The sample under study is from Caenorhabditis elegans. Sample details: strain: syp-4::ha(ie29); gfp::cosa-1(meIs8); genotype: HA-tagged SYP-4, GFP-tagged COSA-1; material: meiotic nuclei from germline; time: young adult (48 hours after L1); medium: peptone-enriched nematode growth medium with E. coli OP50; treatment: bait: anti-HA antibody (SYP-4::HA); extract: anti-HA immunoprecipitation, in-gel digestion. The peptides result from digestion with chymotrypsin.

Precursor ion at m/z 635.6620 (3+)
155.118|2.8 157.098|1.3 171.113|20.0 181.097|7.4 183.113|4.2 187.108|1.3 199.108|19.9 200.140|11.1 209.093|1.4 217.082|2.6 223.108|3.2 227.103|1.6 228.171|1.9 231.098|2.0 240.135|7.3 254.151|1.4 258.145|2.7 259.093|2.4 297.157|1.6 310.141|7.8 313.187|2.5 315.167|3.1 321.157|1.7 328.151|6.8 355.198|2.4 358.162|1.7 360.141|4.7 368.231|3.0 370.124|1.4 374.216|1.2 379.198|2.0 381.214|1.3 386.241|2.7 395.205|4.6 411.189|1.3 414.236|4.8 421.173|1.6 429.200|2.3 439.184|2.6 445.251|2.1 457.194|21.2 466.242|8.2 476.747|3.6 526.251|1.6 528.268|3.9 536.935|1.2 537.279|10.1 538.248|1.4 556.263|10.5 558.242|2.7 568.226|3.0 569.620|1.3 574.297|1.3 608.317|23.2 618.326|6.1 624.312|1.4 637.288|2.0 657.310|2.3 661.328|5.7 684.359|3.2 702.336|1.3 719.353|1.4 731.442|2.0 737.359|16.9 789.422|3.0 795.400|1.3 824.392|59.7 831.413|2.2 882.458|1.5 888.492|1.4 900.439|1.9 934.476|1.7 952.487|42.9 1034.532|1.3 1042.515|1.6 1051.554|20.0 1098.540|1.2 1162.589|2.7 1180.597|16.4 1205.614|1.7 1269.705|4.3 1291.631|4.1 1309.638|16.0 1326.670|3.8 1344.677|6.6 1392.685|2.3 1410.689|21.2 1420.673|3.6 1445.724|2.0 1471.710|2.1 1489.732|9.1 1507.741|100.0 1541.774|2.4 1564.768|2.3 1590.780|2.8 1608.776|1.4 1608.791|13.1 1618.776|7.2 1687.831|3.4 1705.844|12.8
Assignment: AKPTPTEEVKSEAAAGRY (prob. 99%)
Elemental formula: C82H133N23O29 | Calculated monoisotopic mass: 1903.9640 Da | Mass error: +0.1 ppm | Explained intensity: 79% | Backbone bonds with an ion: 14 of 17 | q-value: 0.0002 | Species: Caenorhabditis elegans | Stretches of unproven order: A1-K2, G16-Y18
Ion assignments: 1507.74 (y14); 824.39 (y8); 952.49 (y9); 608.32 (y6); 457.19 (internal PTEE); 1410.69 (y13); 171.11 (internal PT-CO); 1051.55 (y10); 199.11 (internal PT); 737.36 (y7); 1180.60 (y11); 1309.64 (y12); 1608.79 (y15); 1705.84 (y16); 200.14 (b2); 556.26 (internal PTEEV); 537.28 (y5); 1489.73 (y14-H2O); 466.24 (y4); 310.14 (internal PTE-H2O); 181.10 (internal PT-H2O); 328.15 (internal PTE); 360.14 (internal TEE); 395.21 (y3); 183.11 (b2-NH3); 1291.63 (y12-H2O); 476.75 (y9++); 1687.83 (y16-H2O); 684.36 (internal PTEEVK); 1590.78 (y15-H2O); 1162.59 (y11-H2O); 217.08 (internal SE); 259.09 (internal EE); 1392.69 (y13-H2O); 429.20 (internal TPTE); 231.10 (internal TE); 228.17 (internal VK); 358.16 (internal EEV); 934.48 (y9-H2O); 321.16 (y2-NH3); 526.25 (internal PTPTE); 719.35 (y7-H2O); 381.21 (b4-NH3); 1034.53 (y10-NH3); 536.94 (y15+++)